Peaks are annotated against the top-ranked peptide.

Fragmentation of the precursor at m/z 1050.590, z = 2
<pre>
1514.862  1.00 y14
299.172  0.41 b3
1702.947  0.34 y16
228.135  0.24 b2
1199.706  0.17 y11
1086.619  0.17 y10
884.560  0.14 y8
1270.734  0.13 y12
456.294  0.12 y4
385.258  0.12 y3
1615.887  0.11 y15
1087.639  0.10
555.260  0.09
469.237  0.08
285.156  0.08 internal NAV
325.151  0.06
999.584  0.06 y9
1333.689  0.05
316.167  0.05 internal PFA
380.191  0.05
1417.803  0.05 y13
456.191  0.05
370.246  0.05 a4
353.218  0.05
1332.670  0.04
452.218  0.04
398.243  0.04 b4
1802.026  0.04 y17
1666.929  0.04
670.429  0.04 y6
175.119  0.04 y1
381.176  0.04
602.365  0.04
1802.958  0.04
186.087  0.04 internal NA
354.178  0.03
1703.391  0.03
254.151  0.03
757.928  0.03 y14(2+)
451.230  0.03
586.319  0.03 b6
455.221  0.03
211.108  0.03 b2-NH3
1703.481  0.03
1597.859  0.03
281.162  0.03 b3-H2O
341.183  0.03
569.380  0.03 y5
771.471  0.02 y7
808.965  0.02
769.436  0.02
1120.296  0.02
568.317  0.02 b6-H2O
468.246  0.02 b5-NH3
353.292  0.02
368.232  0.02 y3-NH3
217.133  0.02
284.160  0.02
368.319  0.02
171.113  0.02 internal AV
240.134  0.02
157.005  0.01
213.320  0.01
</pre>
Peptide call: INAVSTPFALSDLTTLAPLR (confidence 99%)
Matched intensity: 75%
Cleavages seen: 17 of 19
Stretches of unproven order: I1-N2, P18-L19

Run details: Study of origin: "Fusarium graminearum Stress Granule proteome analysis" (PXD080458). organism=Fusarium graminearum. Experimental condition: extract: stress granule-enriched fraction. Proteolysis was carried out with trypsin. These spectra were measured on Q Exactive.